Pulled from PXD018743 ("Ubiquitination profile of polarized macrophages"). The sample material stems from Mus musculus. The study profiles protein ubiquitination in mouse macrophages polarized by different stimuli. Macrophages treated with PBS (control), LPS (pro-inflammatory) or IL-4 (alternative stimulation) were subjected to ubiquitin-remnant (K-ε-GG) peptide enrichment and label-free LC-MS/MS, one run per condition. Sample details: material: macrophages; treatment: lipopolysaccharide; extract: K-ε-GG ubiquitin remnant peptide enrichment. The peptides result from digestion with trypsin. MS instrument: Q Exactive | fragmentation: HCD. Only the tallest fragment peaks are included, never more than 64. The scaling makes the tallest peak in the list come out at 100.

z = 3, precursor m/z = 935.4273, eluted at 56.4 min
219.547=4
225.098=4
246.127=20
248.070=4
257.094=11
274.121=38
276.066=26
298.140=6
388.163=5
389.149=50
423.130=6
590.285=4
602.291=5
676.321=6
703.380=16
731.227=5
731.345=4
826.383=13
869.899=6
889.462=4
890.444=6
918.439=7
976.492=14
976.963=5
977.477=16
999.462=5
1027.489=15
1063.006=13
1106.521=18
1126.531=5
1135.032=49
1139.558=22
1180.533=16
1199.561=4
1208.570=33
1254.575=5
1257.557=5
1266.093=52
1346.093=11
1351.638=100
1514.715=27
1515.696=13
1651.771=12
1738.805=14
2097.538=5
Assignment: LC(cam)DFGSATTISHYPDYSWSAQK(gg)R
Assignment confidence: 99%
Modifications: carbamidomethylation on C2 and a diglycine remnant of ubiquitin on K22; Molecular formula: C123H178N34O40S; Precursor mass error: -2.1 ppm; Intensity explained: 73%; Bond coverage: 16 of 22; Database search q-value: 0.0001; From protein: Cyclin-G-associated kinase (Gak, Q99KY4); Location: 189-211; Observed mass: 2803.260 Da
Fragment ions: 225.098 internal SH, 246.127 a2, 248.070 internal C(cam)D-CO, 274.121 b2, 276.066 internal C(cam)D, 388.163 internal SHY, 389.149 b3, 423.130 internal C(cam)DF, 676.321 y10++, 703.380 y5, 826.383 y12++, 869.899 y13++, 889.462 y6, 976.492 y7, 976.963 y15++, 1027.489 y16++, 1063.006 y17++, 1106.521 y18++, 1135.032 y19++, 1139.558 y8, 1199.561 y20-H2O++, 1208.570 y20++, 1254.575 y9, 1257.557 y21-NH3++, 1346.093 y22++, 1351.638 y10, 1651.771 y12, 1738.805 y13